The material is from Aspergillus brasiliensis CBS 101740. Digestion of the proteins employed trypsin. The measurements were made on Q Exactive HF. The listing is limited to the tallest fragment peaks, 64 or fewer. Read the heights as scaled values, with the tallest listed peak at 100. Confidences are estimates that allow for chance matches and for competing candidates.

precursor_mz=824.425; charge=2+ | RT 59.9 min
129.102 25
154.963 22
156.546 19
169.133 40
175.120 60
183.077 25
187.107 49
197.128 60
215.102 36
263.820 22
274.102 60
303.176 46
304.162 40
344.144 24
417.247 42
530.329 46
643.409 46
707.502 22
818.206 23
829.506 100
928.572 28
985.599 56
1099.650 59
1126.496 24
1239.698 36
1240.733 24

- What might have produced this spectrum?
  {"TGDAGM[+15.9949]NGVSVLLIER": 0.99}

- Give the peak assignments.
  175.12 = y_1 | 187.11 = internal-VS | 274.10 = b_3 | 304.16 = y_2 | 417.25 = y_3 | 530.33 = y_4 | 643.41 = y_5 | 829.51 = y_7 | 928.57 = y_8 | 985.60 = y_9 | 1099.65 = y_10 | 1239.70 = y_12-CH4SO